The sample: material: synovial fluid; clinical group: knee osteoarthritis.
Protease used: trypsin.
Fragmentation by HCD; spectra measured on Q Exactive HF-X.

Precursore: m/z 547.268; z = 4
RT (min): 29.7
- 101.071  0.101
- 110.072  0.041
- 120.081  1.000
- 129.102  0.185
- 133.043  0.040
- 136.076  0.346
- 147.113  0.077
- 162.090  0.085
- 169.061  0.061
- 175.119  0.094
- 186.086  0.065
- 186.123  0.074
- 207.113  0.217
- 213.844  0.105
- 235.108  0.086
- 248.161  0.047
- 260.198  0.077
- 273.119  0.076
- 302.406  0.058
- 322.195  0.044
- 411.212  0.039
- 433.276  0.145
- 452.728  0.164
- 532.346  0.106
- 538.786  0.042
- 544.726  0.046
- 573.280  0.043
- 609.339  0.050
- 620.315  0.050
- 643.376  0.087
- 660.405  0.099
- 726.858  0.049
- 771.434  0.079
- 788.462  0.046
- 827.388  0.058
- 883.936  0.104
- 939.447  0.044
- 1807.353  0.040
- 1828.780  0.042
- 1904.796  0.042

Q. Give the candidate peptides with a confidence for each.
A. FSGQLNSHGC(cam)FYQQVK(cam)TK - 0.90

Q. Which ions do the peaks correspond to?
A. 101.071 [imm(Q)], 110.072 [imm(H)], 120.081 [imm(F)], 129.102 [y1-H2O+], 133.043 [imm(C(cam))], 136.076 [imm(Y)], 147.113 [y1+], 186.086 [internal GQ], 207.113 [a2+], 235.108 [b2+], 248.161 [y2+], 273.119 [internal SGQ], 322.195 [y5-NH3++], 433.276 [y3+], 532.346 [y4+], 643.376 [y5-NH3+], 660.405 [y5+], 726.858 [y11++], 771.434 [y6-NH3+], 788.462 [y6+], 827.388 [y13++], 883.936 [y14++], 939.447 [y15-NH3++]

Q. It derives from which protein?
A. Alpha-2-macroglobulin (A2M, P01023), residues 290 to 307.

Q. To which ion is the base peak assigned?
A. The peak at m/z 120.081 belongs to imm(F), i.e. the immonium ion of phenylalanine.

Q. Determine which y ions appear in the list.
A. y1, y2, y3, y4, y5, y6, y11, y13 and y14.